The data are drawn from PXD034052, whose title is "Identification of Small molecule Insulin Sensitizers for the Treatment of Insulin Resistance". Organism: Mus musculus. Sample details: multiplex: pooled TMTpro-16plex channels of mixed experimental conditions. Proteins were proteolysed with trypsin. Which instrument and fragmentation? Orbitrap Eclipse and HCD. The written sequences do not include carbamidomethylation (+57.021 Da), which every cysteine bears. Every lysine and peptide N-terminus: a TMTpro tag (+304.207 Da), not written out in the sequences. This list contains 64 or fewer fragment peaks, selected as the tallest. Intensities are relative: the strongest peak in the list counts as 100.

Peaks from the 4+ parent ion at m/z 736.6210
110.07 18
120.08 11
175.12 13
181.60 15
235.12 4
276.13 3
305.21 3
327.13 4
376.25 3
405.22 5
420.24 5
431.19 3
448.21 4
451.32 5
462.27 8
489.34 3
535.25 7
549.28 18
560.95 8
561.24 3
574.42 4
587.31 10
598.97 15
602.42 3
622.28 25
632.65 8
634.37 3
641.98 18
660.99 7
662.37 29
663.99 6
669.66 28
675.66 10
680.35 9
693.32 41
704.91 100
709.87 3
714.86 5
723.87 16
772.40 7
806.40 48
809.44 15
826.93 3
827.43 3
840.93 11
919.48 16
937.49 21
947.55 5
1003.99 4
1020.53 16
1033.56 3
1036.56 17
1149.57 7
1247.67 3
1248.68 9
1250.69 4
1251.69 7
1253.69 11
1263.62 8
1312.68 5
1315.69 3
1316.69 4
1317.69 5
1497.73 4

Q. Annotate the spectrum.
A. 110.07: immonium H; 120.08: immonium F; 175.12: y1; 235.12: int. PH; 276.13: int. FQ; 305.21: whole tag; 420.24: b1; 431.19: y4-NH3; 448.21: y4; 535.25: y5; 549.28: b2; 560.95: b11 3+; 587.31: b7 2+; 598.97: b12 3+; 622.28: y6; 634.37: a3; 641.98: b13 3+; 662.37: b3; 669.66: y18 3+; 675.66: b14 3+; 680.35: b8 2+; 693.32: y7; 714.86: b9-H2O 2+; 723.87: b9 2+; 772.40: b10 2+; 806.40: y8; 809.44: b4; 840.93: b11 2+; 919.48: y9; 937.49: b5; 1003.99: y18 2+; 1020.53: y10; 1036.56: b6; 1149.57: y11; 1263.62: y12; 1497.73: y14

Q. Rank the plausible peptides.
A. DEIFQVHWSPHNETILASSGTDR (near certain)

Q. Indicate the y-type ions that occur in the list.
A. y1, y4, y5, y6, y7, y8, y9, y10, y11, y12, y14 and y18.

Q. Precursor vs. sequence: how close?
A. A theoretical m/z of 736.6194 puts the error at +2.2 ppm.

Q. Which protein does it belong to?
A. Histone-binding protein RBBP7 (Rbbp7, Q60973), residues 317 to 339.

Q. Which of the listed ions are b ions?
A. b1, b2, b3, b4, b5, b6, b7, b8, b9, b10, b11, b12, b13 and b14.